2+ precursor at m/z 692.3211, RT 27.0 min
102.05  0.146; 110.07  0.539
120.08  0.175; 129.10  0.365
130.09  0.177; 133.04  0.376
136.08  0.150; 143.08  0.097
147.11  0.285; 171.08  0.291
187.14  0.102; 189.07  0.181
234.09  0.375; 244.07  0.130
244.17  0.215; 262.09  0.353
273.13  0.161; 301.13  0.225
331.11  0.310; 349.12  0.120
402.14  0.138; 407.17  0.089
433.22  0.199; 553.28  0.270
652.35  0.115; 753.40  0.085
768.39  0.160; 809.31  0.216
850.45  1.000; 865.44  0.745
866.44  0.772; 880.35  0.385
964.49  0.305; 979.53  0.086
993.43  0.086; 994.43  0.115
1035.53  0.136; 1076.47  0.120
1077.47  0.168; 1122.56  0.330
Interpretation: C[Carbamidomethyl]TSANPTVC[Carbamidomethyl]FVK (0.99)
Formula: C58H94N16O19S2 | Calculated monoisotopic mass: 1382.6323 Da | Bonds covered: 8 of 11 | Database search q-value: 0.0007 | Source protein: Vitamin D-binding protein (Gc, P21614) | Taxon: Mus musculus | Peptide ends: one end was not made by the enzyme | Stretches of unproven order: C1-T2, C9-V11
Peak labels:
102.05  0.146 [unassigned]; 110.07  0.539 [unassigned]
120.08  0.175 [imm(F)]; 129.10  0.365 [y1-H2O]
130.09  0.177 [y1-NH3]; 133.04  0.376 [a1]
136.08  0.150 [unassigned]; 143.08  0.097 [unassigned]
147.11  0.285 [y1]; 171.08  0.291 [unassigned]
187.14  0.102 [unassigned]; 189.07  0.181 [unassigned]
234.09  0.375 [a2]; 244.07  0.130 [b2-H2O]
244.17  0.215 [unassigned]; 262.09  0.353 [b2]
273.13  0.161 [unassigned]; 301.13  0.225 [unassigned]
331.11  0.310 [b3-H2O]; 349.12  0.120 [b3]
402.14  0.138 [b4-H2O]; 407.17  0.089 [int. VC[Carbamidomethyl]F]
433.22  0.199 [unassigned]; 553.28  0.270 [y4]
652.35  0.115 [y5]; 753.40  0.085 [y6]
768.39  0.160 [unassigned]; 809.31  0.216 [unassigned]
850.45  1.000 [y7]; 865.44  0.745 [unassigned]
866.44  0.772 [unassigned]; 880.35  0.385 [unassigned]
964.49  0.305 [y8]; 979.53  0.086 [unassigned]
993.43  0.086 [unassigned]; 994.43  0.115 [unassigned]
1035.53  0.136 [y9]; 1076.47  0.120 [unassigned]
1077.47  0.168 [unassigned]; 1122.56  0.330 [y10]

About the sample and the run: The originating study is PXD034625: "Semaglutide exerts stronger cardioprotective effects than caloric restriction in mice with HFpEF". The biological material was derived from Mus musculus. Conditions of this sample: material: blood plasma. The digestion used trypsin. The method of fragmentation was HCD.